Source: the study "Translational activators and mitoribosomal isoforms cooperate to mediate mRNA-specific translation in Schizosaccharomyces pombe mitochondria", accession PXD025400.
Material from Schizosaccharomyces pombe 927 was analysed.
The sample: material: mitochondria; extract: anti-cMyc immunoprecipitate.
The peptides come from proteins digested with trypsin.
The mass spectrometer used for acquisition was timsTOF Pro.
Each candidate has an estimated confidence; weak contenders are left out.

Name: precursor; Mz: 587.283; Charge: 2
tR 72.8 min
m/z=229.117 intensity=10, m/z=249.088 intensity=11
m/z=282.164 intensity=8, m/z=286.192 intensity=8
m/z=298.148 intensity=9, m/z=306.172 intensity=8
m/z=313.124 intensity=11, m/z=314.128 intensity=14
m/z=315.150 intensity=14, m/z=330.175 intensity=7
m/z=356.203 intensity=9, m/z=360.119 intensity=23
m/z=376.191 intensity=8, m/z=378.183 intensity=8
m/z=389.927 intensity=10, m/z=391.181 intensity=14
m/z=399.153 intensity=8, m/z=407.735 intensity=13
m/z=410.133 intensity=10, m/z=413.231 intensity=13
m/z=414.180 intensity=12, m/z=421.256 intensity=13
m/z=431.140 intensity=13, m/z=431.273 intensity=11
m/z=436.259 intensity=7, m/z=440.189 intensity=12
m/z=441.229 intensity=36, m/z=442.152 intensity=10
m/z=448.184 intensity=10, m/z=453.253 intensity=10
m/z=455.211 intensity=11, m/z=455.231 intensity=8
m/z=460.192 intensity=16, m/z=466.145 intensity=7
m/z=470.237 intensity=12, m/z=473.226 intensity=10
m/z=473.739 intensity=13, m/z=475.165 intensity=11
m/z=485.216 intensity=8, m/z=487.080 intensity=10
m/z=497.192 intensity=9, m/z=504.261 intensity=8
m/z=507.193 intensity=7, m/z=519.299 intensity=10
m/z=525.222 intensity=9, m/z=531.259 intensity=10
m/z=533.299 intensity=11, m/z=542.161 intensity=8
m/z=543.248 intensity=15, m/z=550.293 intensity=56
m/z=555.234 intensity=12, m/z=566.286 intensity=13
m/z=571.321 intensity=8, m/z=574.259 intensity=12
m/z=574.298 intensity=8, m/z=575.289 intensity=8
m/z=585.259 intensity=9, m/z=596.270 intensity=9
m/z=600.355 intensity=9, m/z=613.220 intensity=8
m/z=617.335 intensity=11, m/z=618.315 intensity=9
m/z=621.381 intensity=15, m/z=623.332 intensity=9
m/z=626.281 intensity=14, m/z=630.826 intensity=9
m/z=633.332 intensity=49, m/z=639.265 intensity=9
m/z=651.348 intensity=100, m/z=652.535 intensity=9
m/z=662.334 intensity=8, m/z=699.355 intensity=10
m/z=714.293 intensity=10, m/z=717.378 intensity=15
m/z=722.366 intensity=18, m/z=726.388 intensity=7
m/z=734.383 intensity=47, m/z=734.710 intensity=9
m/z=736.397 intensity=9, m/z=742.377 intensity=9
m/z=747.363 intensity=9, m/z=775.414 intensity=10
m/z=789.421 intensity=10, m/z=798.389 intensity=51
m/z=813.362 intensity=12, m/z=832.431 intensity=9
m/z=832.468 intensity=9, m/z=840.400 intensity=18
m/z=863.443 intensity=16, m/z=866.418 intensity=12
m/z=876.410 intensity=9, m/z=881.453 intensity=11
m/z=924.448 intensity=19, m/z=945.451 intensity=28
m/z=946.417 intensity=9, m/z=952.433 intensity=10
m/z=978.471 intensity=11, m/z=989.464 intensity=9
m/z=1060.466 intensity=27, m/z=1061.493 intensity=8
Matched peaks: y3 +VFR 421.26 | y4 +E 550.29 | y5 +T 651.35 | y6 +M[Oxidation] 798.39 | y7 +F 945.45 | y7^2+ 473.23 | y8 +D 1060.47 | b2 +LD 229.12 | b3 +F 376.19 | y5-H2O 633.33 | y6-CH4SO 734.38 | y6-NH3^2+ 391.18 | y7-CH4SO 881.45 | y7-CH4SO^2+ 441.23
Likeliest peptide: LDFM[Oxidation]TEVFR - near certain, 99%
Modifications: oxidation on M4
Molecular formula: C53H80N12O16S
Monoisotopic mass: 1172.5536 Da
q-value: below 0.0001
Protein: Ubiquinone biosynthesis O-methyltransferase, mitochondrial (coq3, O74421)
Location: 66-74
Organism: Schizosaccharomyces pombe
Order not shown by the fragments: V7-R9